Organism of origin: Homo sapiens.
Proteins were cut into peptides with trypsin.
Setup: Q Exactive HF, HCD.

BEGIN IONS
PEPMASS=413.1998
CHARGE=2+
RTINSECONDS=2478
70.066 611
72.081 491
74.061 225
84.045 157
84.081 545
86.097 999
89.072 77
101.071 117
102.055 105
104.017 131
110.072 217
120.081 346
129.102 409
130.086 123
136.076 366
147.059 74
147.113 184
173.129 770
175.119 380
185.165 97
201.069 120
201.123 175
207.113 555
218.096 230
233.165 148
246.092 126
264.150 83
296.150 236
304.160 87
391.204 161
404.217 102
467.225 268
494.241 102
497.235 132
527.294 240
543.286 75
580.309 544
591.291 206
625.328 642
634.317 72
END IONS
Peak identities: 175.119 is y1, 494.241 is y4, 591.291 is y5, 296.150 is y5^2, 527.294 is y5-64, 264.150 is y5-64^2, 207.113 is a2, 304.160 is a3, 70.066 is imm. P, 74.061 is imm. T, 120.081 is imm. F
Candidates, best first:
- SFPTM[+15.9949]AR (fairly high, 95%)
Mods: oxidation on M5; Theoretical neutral mass: 824.3851 Da; Backbone bonds with an ion: 3 of 6; Species: Homo sapiens; Stretches of unproven order: S1-F2, T4-A6